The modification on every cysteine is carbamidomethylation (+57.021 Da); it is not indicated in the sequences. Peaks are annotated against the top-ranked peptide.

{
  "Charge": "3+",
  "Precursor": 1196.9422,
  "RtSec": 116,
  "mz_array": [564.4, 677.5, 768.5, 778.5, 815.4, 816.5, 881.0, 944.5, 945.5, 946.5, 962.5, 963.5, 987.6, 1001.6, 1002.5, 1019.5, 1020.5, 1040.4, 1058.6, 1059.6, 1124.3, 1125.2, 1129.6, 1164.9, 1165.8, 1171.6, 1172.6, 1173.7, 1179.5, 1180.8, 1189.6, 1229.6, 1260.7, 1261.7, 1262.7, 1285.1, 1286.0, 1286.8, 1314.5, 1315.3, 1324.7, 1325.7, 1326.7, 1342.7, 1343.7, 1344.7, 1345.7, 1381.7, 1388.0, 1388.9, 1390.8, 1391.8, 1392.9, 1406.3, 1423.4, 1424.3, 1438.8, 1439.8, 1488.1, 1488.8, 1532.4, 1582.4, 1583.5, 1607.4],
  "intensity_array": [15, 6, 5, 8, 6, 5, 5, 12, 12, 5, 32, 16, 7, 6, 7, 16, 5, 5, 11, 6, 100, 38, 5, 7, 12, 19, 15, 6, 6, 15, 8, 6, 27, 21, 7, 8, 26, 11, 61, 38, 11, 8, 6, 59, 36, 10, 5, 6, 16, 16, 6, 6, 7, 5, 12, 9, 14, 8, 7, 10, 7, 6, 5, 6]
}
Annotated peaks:
y5: 564.4
y6: 677.5
y7: 778.5
b8: 815.4
y18²⁺: 881.0
b9-H2O: 944.5
b9-NH3: 945.5
b9-NH3 isotope: 946.5
b9: 962.5
b9 isotope: 963.5
y9-H2O: 987.6
b10: 1019.5
b10 isotope: 1020.5
y22²⁺: 1124.3
y11-H2O or y23-H2O²⁺: 1171.6
y23²⁺: 1180.8
y11: 1189.6
b12: 1229.6
y12: 1260.7
y12 isotope: 1261.7
y25²⁺: 1286.0
y26²⁺: 1314.5
b13-H2O: 1324.7
b13: 1342.7
b13 isotope: 1343.7
y27²⁺: 1388.0
b28²⁺: 1406.3
y28²⁺: 1423.4
b14: 1439.8
y29²⁺: 1488.1
y14: 1488.8
Proposed peptides:
  ASQNTIEAFGPLLPEFLGGSADLAPSNLTLWSGSK [probable, 90%]
Mods: none
Monoisotopic mass: 3587.8148 Da
Precursor mass error: -2.8 ppm
Neutral mass: 3587.805 Da
Order taken from the database: A1-I6, P11-L12, E15-L17, G18-A21, D22-L23, P25-L28, W31-K35

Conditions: Proteolysis: trypsin. Spectrometer: LTQ Orbitrap Velos. Fragment m/z values are accurate only to about 0.5.